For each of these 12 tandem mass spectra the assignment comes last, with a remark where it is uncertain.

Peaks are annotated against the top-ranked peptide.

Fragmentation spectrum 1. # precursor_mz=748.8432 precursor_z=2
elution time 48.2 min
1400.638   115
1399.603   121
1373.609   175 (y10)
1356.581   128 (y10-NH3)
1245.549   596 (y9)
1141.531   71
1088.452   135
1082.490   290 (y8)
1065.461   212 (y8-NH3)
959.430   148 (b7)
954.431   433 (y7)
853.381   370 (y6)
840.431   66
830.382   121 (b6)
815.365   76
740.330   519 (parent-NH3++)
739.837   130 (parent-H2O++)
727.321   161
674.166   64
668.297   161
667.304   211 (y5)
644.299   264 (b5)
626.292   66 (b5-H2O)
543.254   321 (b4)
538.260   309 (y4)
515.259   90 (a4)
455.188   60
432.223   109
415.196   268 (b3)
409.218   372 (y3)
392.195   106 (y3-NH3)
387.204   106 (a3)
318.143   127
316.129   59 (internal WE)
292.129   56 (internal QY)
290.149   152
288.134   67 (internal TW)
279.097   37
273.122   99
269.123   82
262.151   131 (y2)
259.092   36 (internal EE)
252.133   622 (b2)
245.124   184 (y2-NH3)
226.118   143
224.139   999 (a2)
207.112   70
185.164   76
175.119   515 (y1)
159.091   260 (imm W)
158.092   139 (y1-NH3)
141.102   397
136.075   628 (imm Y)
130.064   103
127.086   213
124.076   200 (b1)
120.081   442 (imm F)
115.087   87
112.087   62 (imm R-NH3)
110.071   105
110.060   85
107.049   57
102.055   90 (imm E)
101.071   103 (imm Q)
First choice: [Delta:H(2)C(2)]-PQYQTWEEFSR
Estimated probability: 85%
Competing matches: anything else (confidence 15%)
Calculated monoisotopic mass: 1495.6732 Da | Precursor error: -0.9 ppm | Bonds covered: 10 of 10 | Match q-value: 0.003 | From protein: Signal recognition particle 9 kDa protein (SRP9, P49458) | Protein's organism: Homo sapiens

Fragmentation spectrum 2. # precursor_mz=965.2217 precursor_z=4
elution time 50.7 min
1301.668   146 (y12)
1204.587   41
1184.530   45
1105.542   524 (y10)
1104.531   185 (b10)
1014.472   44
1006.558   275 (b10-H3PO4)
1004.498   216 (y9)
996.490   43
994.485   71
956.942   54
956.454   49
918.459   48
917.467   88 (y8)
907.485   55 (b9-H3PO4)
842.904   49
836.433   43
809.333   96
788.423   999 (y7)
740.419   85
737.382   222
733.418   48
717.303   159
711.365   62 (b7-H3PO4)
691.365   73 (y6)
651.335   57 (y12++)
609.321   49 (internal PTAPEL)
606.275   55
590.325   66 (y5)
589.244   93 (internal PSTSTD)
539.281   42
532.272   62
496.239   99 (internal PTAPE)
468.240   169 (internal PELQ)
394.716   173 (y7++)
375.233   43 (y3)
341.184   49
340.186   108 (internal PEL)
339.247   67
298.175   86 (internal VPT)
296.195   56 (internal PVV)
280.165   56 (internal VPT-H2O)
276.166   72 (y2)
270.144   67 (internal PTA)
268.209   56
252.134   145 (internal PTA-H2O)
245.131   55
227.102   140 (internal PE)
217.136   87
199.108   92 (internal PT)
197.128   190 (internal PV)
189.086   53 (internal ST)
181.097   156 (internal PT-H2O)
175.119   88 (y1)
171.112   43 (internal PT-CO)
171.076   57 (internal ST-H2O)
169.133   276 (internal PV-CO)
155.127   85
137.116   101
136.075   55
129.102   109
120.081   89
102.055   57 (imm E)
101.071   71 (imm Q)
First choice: SSVKT[Phospho]PEPVVPTAPELQPSTSTDQPVTSEPTSQVTR
Estimated probability: 40%
Competing matches: S[Phospho]SVKTPEPVVPTAPELQPSTSTDQPVTSEPTSQVTR (confidence 25%); SS[Phospho]VKTPEPVVPTAPELQPSTSTDQPVTSEPTSQVTR (confidence 20%); anything else (confidence 15%)
The peaks do not settle the modification site.
From protein: Mediator of DNA damage checkpoint protein 1 (MDC1, Q14676) | Protein's organism: Homo sapiens

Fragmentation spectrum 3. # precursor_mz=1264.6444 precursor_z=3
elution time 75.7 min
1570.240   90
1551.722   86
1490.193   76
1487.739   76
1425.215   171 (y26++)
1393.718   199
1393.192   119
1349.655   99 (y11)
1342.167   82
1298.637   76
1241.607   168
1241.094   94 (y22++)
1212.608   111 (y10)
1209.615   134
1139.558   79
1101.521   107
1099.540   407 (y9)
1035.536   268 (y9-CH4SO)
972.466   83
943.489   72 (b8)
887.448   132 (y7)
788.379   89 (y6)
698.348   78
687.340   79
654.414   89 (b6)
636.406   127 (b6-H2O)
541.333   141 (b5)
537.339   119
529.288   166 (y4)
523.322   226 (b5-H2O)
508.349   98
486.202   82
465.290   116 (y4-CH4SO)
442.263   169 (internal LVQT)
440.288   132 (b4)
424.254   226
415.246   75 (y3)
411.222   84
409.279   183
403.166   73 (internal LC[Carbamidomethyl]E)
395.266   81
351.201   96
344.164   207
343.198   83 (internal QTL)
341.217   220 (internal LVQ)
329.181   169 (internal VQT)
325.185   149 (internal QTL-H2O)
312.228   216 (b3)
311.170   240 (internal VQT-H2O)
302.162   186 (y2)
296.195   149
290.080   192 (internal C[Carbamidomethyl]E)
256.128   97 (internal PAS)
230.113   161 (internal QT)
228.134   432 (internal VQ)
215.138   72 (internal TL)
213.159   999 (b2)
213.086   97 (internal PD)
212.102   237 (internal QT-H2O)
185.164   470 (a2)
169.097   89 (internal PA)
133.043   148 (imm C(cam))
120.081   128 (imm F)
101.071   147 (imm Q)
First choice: VLVQTLC[Carbamidomethyl]EPASIGFNIGDVQVMAHLPDVC[Carbamidomethyl]VNLM[Oxidation]K[Label:13C(6)15N(2)]
Estimated probability: 90%
Competing matches: nothing close
Elemental formula: C159[13C]6H271N41[15N]2O50S4 | Calculated monoisotopic mass: 3790.9010 Da | Precursor error: +2.7 ppm | Bonds covered: 15 of 33 | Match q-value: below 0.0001 | From protein: DNA-dependent protein kinase catalytic subunit (PRKDC, P78527) | Protein's organism: Homo sapiens

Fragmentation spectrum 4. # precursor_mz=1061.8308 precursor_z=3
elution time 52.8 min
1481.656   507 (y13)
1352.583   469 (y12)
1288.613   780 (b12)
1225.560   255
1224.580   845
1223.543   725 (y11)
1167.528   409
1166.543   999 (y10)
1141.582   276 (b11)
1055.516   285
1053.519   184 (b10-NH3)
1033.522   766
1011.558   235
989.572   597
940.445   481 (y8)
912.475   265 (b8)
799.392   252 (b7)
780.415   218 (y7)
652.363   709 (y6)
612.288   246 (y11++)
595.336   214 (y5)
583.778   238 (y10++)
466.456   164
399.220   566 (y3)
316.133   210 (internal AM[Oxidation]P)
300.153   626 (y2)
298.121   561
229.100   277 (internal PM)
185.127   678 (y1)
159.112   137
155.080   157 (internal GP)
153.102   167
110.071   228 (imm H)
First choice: TSVVFHQLGTAM[Oxidation]PMSVEEGPEC[Carbamidomethyl]QGPVVDR[Label:13C(6)15N(4)]
Estimated probability: 85%
Competing matches: TSVVFHQLGTAMPM[Oxidation]SVEEGPEC[Carbamidomethyl]QGPVVDR[Label:13C(6)15N(4)] (confidence 5%)
The peaks do not settle the modification site.
Elemental formula: C128[13C]6H213N33[15N]4O46S3 | Calculated monoisotopic mass: 3182.4710 Da | Precursor error: -0.1 ppm | Bonds covered: 15 of 28 | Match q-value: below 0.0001 | From protein: DNA-directed RNA polymerase I subunit RPA12 (POLR1H, Q9P1U0) | Protein's organism: Homo sapiens

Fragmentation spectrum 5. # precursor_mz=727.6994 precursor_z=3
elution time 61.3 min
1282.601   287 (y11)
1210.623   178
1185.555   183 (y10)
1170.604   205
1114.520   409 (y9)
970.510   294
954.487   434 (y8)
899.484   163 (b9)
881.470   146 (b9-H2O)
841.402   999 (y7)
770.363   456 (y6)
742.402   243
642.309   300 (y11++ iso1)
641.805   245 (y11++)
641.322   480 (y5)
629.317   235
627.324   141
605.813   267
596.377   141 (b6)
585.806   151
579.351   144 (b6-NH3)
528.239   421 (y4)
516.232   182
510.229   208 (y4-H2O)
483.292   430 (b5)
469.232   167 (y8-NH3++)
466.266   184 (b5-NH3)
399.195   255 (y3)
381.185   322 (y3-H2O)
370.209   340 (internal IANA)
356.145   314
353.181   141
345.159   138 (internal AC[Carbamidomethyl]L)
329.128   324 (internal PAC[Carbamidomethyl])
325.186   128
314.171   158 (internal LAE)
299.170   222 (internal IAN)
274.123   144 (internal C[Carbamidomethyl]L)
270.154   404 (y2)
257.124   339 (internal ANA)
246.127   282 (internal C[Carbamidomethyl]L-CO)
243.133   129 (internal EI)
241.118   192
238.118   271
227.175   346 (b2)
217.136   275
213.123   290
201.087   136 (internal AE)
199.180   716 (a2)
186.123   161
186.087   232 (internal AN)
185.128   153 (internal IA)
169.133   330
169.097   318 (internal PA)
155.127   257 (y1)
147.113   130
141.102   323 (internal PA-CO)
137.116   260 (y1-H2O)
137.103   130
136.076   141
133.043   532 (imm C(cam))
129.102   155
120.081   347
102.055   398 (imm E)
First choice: IIANALSSEPAC[Carbamidomethyl]LAEIEEDK[Label:13C(6)15N(2)]
Estimated probability: 99%
Competing matches: nothing close
Elemental formula: C86[13C]6H153N21[15N]2O35S | Calculated monoisotopic mass: 2180.0762 Da | Precursor error: +0.1 ppm | Bonds covered: 14 of 19 | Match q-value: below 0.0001 | From protein: DNA-dependent protein kinase catalytic subunit (PRKDC, P78527) | Protein's organism: Homo sapiens

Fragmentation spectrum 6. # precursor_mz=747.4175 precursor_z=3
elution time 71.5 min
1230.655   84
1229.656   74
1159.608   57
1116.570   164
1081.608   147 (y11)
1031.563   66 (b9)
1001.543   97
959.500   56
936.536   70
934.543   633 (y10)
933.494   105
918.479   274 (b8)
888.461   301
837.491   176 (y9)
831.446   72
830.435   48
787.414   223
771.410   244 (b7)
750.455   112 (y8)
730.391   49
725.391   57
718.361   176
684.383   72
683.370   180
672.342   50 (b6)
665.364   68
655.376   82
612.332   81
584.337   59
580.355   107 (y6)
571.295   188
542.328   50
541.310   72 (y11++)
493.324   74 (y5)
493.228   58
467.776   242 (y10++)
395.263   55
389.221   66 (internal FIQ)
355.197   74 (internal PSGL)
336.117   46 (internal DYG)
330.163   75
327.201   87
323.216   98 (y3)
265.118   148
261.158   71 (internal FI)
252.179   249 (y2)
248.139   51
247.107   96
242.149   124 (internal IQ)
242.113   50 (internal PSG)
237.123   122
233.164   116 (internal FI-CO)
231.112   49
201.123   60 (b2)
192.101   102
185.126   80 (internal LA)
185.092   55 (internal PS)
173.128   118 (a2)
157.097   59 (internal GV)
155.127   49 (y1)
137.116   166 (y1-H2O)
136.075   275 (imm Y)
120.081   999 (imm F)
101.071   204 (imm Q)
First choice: SIK[Label:13C(6)15N(2)]DYGVFIQFPSGLSGLAPK[Label:13C(6)15N(2)]
Estimated probability: 99%
Competing matches: nothing close
Elemental formula: C93[13C]12H162N20[15N]4O29 | Calculated monoisotopic mass: 2239.2224 Da | Precursor error: +3.7 ppm | Bonds covered: 14 of 20 | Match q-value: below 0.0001 | From protein: Protein RRP5 homolog (PDCD11, Q14690) | Protein's organism: Homo sapiens

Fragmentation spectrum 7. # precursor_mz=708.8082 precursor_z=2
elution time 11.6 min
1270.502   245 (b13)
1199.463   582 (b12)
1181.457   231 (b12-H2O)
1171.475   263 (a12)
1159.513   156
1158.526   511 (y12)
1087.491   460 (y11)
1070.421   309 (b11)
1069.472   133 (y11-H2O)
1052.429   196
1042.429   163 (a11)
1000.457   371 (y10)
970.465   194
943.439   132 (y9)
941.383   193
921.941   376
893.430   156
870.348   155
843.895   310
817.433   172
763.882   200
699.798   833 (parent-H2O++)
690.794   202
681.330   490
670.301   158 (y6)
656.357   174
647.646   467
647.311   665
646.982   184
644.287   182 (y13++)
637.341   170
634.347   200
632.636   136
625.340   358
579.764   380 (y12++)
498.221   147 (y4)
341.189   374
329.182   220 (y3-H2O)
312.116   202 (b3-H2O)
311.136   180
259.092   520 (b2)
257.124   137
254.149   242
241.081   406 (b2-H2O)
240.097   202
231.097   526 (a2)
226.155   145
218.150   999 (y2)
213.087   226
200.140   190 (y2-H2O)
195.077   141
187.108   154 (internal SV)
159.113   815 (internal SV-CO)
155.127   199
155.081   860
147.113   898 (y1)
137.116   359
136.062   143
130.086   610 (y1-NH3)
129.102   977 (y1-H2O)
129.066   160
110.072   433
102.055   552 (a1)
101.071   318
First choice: EEASGSSVTAEEAK plus a sodium ion in place of a proton (+21.982 Da), site not determined
Estimated probability: 90%
Competing matches: nothing close
From protein: X-ray repair cross-complementing protein 5 (XRCC5, P13010) | Protein's organism: Homo sapiens

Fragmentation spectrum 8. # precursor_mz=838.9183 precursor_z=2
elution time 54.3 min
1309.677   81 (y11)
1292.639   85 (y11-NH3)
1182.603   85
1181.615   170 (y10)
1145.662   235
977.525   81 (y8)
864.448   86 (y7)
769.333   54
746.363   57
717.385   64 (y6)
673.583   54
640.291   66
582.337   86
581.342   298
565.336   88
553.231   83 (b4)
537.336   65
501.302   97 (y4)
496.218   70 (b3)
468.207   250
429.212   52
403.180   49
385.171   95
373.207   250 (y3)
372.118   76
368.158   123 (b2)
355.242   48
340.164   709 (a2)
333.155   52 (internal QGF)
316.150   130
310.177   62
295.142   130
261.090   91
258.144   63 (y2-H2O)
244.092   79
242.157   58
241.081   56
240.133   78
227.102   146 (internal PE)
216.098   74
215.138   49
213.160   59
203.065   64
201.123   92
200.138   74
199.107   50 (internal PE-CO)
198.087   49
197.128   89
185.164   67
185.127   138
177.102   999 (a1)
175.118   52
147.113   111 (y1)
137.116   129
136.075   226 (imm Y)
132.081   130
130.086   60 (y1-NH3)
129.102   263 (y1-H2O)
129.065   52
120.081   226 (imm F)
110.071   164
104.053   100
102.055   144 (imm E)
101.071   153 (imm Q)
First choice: [Carbamidomethyl]-FYQGFLFSEKPEK
Estimated probability: 65%
Competing matches: anything else (confidence 35%)

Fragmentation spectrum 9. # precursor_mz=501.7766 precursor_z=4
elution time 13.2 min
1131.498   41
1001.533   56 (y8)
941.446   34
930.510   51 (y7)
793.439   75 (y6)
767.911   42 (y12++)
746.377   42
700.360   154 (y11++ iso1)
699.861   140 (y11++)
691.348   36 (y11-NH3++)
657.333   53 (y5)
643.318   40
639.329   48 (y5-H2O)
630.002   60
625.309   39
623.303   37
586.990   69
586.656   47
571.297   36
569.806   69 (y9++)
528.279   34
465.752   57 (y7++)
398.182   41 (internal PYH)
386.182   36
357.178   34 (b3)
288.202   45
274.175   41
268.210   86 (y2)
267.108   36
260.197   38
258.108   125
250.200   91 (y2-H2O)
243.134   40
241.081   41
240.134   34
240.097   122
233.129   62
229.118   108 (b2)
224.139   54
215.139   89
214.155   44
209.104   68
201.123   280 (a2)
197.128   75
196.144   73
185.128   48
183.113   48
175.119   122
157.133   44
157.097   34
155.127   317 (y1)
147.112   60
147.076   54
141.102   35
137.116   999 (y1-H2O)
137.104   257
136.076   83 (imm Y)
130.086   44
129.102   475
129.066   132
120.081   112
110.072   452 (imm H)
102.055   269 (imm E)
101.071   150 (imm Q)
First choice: VEQLK[Label:13C(6)15N(2)]PYHAHK[Label:13C(6)15N(2)]EEMIK[Label:13C(6)15N(2)]
Estimated probability: 99%
Competing matches: nothing close
Elemental formula: C71[13C]18H142N18[15N]6O25S | Calculated monoisotopic mass: 2003.0725 Da | Precursor error: +2.4 ppm | Bonds covered: 11 of 15 | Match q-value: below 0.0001 | From protein: Cytokine-like nuclear factor N-PAC (GLYR1, Q49A26) | Protein's organism: Homo sapiens

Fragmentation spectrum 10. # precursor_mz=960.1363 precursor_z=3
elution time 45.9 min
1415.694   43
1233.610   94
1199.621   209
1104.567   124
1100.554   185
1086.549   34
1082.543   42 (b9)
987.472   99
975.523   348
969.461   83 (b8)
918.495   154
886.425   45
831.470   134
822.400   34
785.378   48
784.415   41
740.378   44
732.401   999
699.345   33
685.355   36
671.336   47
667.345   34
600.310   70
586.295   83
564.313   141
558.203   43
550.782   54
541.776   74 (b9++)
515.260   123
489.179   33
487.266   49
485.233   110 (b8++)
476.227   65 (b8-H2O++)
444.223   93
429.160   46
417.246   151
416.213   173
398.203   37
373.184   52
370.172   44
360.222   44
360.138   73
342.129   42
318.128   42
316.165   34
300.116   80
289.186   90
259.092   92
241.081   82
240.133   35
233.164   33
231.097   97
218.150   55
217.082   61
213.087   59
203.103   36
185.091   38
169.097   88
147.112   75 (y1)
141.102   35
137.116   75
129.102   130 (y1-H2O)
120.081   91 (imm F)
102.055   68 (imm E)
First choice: TFPC[Carbamidomethyl]HRAVLAAC[Carbamidomethyl]SRYFEAMFSGGLK picked at isotope +2
Estimated probability: 60%
Competing matches: anything else (confidence 40%)

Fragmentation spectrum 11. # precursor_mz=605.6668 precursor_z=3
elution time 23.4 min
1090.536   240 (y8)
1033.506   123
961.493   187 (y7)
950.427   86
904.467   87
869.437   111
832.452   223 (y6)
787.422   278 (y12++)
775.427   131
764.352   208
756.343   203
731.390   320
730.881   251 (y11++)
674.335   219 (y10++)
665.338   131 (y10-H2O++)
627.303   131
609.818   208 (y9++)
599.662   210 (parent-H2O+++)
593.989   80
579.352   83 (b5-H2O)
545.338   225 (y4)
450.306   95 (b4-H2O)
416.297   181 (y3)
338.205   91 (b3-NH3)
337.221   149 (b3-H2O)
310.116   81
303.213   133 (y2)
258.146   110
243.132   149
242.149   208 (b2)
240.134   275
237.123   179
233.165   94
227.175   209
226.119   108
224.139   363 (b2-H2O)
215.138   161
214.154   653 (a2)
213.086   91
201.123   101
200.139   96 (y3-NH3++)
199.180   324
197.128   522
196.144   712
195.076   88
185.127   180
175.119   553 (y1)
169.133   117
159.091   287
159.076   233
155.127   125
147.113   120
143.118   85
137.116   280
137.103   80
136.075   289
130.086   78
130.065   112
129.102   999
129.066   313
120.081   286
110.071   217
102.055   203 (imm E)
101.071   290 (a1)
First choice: QIILEKEETE[Carbamidomethyl]ELKR
Estimated probability: 55%
Competing matches: QIILEKEE[Carbamidomethyl]TEELKR (confidence 10%); QIILEKE[Carbamidomethyl]ETEELKR (confidence 5%); anything else (confidence 30%)
The peaks do not settle the modification site.

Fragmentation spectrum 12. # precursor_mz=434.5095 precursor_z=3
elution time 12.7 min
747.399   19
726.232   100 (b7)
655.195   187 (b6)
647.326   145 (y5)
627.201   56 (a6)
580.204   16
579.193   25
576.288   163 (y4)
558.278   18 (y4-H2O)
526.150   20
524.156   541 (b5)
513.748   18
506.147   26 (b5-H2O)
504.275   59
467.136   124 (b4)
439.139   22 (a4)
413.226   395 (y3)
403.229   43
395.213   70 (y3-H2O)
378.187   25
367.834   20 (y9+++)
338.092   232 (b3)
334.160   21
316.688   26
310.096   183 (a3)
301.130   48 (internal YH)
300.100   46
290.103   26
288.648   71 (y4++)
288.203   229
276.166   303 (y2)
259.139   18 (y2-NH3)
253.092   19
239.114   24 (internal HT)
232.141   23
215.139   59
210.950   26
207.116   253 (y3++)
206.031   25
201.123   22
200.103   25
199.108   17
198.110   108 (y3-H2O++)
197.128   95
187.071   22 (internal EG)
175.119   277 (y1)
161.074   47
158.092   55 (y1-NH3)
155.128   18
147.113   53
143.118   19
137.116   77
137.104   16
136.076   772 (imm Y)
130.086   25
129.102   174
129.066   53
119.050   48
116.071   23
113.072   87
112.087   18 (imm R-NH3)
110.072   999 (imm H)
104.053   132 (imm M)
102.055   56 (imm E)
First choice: C[Pyro-carbamidomethyl]GHEGMAYHTR
Estimated probability: 70%
Competing matches: anything else (confidence 30%)

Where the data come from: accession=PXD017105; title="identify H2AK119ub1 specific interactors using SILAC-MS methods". Sample from Homo sapiens. The sample: strain: HEK293T; material: nuclear extract pull-down; extract: mononucleosome pull-down, in-gel digest; bait: H2AK119ub1 mononucleosome and unmodified H2A mononucleosome mixed. Digestion of the proteins employed trypsin. Instrument and fragmentation method: Q Exactive, HCD.